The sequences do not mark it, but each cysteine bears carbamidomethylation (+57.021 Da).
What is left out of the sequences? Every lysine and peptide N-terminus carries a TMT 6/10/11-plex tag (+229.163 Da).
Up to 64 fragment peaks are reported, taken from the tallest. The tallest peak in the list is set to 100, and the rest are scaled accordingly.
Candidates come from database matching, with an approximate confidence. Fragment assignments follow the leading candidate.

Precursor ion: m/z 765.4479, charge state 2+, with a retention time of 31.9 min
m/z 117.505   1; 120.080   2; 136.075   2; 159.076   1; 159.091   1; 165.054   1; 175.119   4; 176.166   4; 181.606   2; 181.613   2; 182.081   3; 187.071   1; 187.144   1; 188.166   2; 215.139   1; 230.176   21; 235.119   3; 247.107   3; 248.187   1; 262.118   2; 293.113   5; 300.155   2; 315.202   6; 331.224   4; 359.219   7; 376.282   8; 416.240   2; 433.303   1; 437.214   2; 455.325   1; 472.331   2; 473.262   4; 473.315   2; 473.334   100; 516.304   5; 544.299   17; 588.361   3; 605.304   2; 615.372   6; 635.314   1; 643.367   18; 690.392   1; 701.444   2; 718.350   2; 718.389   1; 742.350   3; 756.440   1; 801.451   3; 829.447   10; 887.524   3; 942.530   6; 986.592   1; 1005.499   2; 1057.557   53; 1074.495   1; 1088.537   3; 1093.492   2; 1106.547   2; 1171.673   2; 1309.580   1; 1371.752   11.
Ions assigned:
159.091,immonium W
331.224,a1
359.219,b1
376.282,y1
416.240,b2
455.325,y2-H2O
473.262,b3
473.334,y2
516.304,a4
544.299,b4
588.361,y3
615.372,a5
643.367,b5
701.444,y4
756.440,precursor-H2O++
801.451,a6
829.447,b6
887.524,y5
942.530,b7
986.592,y6
1057.557,b8
1171.673,y9
ID: EGGAVWLDPK, 99%
Mods: only the fixed ones; Monoisotopic mass: 1528.8655 Da; Precursor mass error: +10.3 ppm; Protein: Tyrosine--tRNA ligase (tyrS, P0AGK0); Location: 240-249; Cleavage: one end was not made by the enzyme

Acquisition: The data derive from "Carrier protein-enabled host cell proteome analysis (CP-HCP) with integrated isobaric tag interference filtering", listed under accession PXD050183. The material is from Escherichia coli. Conditions of this sample: strain: DH5-alpha; material: cell lysate digest; medium: LB broth. Digested with trypsin. Acquisition: HCD on Orbitrap Fusion.